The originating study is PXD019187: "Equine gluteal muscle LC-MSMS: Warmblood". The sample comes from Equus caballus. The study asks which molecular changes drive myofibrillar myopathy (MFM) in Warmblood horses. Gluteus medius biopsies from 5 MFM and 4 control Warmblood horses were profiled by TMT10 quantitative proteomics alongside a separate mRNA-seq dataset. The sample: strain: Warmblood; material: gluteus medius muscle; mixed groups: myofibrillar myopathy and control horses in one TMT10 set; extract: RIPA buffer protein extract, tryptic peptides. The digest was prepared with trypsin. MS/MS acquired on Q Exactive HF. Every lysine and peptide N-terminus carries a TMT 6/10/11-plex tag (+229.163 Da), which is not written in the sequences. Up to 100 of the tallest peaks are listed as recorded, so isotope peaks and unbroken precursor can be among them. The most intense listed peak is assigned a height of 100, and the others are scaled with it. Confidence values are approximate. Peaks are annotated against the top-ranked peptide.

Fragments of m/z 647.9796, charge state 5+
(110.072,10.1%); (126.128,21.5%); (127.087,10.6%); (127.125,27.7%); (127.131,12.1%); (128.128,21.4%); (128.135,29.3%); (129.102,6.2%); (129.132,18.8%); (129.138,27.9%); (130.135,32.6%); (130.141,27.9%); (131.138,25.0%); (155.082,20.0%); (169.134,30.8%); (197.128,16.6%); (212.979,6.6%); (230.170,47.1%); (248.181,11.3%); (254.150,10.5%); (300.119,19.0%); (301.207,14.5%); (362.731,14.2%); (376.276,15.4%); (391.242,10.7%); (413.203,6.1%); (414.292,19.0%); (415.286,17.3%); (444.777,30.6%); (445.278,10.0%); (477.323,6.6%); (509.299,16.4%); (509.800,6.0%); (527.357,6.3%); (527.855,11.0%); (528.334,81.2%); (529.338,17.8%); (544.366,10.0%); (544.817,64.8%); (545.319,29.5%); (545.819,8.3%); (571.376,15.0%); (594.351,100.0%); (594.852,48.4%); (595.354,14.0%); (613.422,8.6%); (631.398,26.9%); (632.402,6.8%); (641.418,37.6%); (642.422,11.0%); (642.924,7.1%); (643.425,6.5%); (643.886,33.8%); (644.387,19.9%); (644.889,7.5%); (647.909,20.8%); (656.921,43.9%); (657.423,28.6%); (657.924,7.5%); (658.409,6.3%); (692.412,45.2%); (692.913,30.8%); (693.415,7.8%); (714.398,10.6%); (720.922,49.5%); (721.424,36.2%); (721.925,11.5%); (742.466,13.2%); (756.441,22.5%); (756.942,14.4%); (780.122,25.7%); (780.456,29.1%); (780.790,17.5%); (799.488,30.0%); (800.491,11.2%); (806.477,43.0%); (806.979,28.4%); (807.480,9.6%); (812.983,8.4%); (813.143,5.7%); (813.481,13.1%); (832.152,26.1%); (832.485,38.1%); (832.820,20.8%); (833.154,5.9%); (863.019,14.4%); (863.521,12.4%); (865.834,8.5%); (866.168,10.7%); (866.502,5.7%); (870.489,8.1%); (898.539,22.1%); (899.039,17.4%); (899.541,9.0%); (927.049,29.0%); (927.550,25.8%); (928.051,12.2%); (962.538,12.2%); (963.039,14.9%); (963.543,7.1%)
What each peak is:
- y1, 376.28
- y2, 477.32
- y4, 631.40
- y6^2, 444.78
- y7^2, 509.30
- y8^2, 544.82
- y9^2, 594.35
- y10^2, 643.89
- y11^2, 692.41
- y12^2, 720.92
- y13^2, 756.44
- y14^2, 812.98
- y15^2, 870.49
- y17^2, 962.54
- y19^3, 780.12
- y20^3, 813.14
- y21^3, 832.15
- y22^3, 865.83
- b1, 301.21
- b2, 414.29
- b3, 528.33
- b4, 641.42
- b5, 742.47
- b6, 799.49
- b9^2, 656.92
- b12^2, 806.48
- b13^2, 863.02
- b15^2, 927.05
- a4, 613.42
- internal GP-CO, 127.09
- internal GP, 155.08
- internal PV-CO, 169.13
- internal PV, 197.13
- internal GPV, 254.15
- internal PSD, 300.12
- internal PSDL, 413.20
- internal GK, 415.29
- internal GVGK, 571.38
- cleaved tag, 230.17
- reporter, 126.13
- reporter, 127.13
- reporter, 127.13
- reporter, 128.13
- reporter, 128.14
- reporter, 129.13
- reporter, 129.14
- reporter, 130.14
- reporter, 130.14
- reporter, 131.14
- y6^2+i, 445.28
- y7^2+i, 509.80
- b3+i, 529.34
- y8^2+i, 545.32
- y8^2+2i, 545.82
- y9^2+i, 594.85
- y9^2+2i, 595.35
- y4+i, 632.40
- b4+i, 642.42
- b4+2i, 643.43
- y10^2+i, 644.39
- y10^2+2i, 644.89
- b9^2+i, 657.42
- b9^2+2i, 657.92
- y11^2+i, 692.91
- y11^2+2i, 693.42
- y12^2+i, 721.42
- y12^2+2i, 721.93
- y13^2+i, 756.94
- y19^3+i, 780.46
- y19^3+2i, 780.79
- b6+i, 800.49
- b12^2+i, 806.98
- b12^2+2i, 807.48
- y20^3+i, 813.48
- y21^3+i, 832.49
- y21^3+2i, 832.82
- y21^3+3i, 833.15
- b13^2+i, 863.52
- y22^3+i, 866.17
- y22^3+2i, 866.50
- b15^2+i, 927.55
- b15^2+2i, 928.05
- y17^2+i, 963.04
- y17^2+2i, 963.54
Matches:
#1 AINLTGVGKPSDLAGPVVAETRPGTK (99%)
Elemental formula: C135[13C]12H250N35[15N]3O42
Monoisotopic mass: 3234.8908 Da
Share of listed intensity explained: 91%
Bond coverage: 21 of 25
Protein: Myomesin-1 (MYOM1, A0A9L0SLX0)
Taxon: Equus caballus
Measured neutral mass: 3234.862 Da